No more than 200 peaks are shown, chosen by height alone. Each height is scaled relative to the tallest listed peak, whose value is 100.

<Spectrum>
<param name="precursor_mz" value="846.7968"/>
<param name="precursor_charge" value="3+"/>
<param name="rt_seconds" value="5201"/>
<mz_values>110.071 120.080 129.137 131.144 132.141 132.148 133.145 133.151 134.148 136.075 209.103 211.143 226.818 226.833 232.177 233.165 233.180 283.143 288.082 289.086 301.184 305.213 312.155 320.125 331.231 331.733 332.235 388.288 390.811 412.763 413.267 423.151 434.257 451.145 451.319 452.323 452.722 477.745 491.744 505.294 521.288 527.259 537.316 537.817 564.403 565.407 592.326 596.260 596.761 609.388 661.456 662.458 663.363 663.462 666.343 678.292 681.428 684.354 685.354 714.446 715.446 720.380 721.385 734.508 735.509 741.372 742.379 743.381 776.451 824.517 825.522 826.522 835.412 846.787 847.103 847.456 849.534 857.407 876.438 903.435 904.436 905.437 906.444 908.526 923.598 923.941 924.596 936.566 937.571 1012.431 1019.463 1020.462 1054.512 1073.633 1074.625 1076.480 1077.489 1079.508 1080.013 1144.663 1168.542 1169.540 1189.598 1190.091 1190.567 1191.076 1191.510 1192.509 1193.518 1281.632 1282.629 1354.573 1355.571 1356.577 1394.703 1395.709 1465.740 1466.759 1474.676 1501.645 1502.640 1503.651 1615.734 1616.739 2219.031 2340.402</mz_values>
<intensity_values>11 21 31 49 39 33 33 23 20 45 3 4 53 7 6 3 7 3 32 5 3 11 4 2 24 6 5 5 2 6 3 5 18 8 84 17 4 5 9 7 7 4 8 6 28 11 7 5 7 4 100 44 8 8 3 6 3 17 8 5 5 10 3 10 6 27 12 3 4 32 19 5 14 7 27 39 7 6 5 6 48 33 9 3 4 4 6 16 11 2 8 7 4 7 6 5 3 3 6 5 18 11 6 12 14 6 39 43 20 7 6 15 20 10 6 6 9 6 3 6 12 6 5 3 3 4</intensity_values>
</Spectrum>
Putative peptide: (tmtpro)-EASAGN(deam)FADLLAHSDGLIK(tmtpro), confident
Modified residues: a TMTpro tag on the N-terminus, deamidation on N6 and a TMTpro tag on K19 | Precursor mass error: +2.5 ppm | Cleavages seen: 15 of 18 | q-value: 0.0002
Identified fragments: [(110.071, "Imm-H"), (120.080, "Imm-F"), (129.137, "reporter ion"), (131.144, "reporter ion"), (132.141, "reporter ion"), (132.148, "reporter ion"), (133.145, "reporter ion"), (133.151, "reporter ion"), (134.148, "reporter ion"), (305.213, "intact tag"), (320.125, "internal-GN(deam)F"), (434.257, "b1"), (451.319, "y1"), (452.323, "y1 iso1"), (505.294, "b2"), (537.316, "y7^2"), (537.817, "y7^2 iso1"), (564.403, "y2"), (565.407, "y2 iso1"), (592.326, "b3"), (663.363, "b4"), (720.380, "b5"), (721.385, "b5 iso1"), (734.508, "y4"), (735.509, "y4 iso1"), (835.412, "b6"), (849.534, "y5"), (936.566, "y6"), (937.571, "y6 iso1"), (1073.633, "y7"), (1144.663, "y8"), (1168.542, "b9"), (1169.540, "b9 iso1"), (1281.632, "b10"), (1282.629, "b10 iso1"), (1394.703, "b11"), (1395.709, "b11 iso1"), (1465.740, "b12")]

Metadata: Digestion was done with trypsin. The instrument was Orbitrap Fusion Lumos.